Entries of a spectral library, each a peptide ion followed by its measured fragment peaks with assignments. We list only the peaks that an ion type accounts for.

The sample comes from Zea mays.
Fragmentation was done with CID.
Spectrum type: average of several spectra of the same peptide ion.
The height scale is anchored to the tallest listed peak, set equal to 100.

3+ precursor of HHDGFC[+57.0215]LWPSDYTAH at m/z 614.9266
275.121:7 (b2)
328.156:13 (y3)
395.662:13 (y7²⁺)
488.707:6 (y8²⁺)
491.215:21 (y4)
527.216:23 (b8²⁺)
575.745:7 (b9²⁺)
594.233:14 (b5)
635.263:10 (PSDYTA internal)
693.271:13 (y6)
754.267:23 (b6)
790.326:100 (y7)
839.361:11 (a7)
867.346:53 (b7)
976.395:26 (y8)
977.413:10 (y8 isotope)
1053.433:11 (b8)
1054.419:12 (b8 isotope)
1089.474:9 (y9)
P(correct): 0.99

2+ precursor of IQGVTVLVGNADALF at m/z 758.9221
242.146:12 (b2)
299.165:17 (b3)
358.130:53 (GNAD internal)
386.197:9 (QGVT internal)
398.236:26 (b4)
481.272:21 (b5-H2O)
499.280:11 (b5)
570.353:21 (a6)
580.334:37 (b6-H2O)
581.326:30 (b6-NH3)
598.347:95 (b6)
683.434:17 (a7)
693.422:45 (b7-H2O)
694.415:22 (b7-NH3)
707.327:45 (y7)
711.430:91 (b7)
782.501:19 (a8)
792.490:29 (b8-H2O)
806.391:29 (y8)
810.497:100 (b8)
849.507:8 (b9-H2O)
867.518:23 (b9)
919.483:16 (y9)
981.553:9 (b10)
1052.601:11 (b11)
1167.628:24 (b12)
1221.638:15 (b13-NH3)
1238.660:42 (b13)
P(correct): 0.99